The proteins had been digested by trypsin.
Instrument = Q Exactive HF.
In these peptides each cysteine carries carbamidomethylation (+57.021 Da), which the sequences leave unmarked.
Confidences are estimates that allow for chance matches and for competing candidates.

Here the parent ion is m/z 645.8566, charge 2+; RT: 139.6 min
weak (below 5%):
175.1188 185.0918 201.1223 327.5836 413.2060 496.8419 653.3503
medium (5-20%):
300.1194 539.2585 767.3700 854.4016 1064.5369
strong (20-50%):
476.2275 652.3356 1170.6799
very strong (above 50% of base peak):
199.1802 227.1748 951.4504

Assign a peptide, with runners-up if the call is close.
LIIPSDLGYGSR
Match confidence: firm
Other possibilities: nothing close

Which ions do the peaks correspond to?
175.1188 -> y1 +R | 539.2585 -> y5 | 652.3356 -> y6 +L | 767.3700 -> y7 +D | 854.4016 -> y8 +S | 951.4504 -> y9 +P | 476.2275 -> y9 2+ | 1064.5369 -> y10 +I | 227.1748 -> b2 +LI | 199.1802 -> a2 | 185.0918 -> internal-PS | 300.1194 -> internal-PSD | 413.2060 -> internal-IPSD

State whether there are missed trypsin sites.
No, none.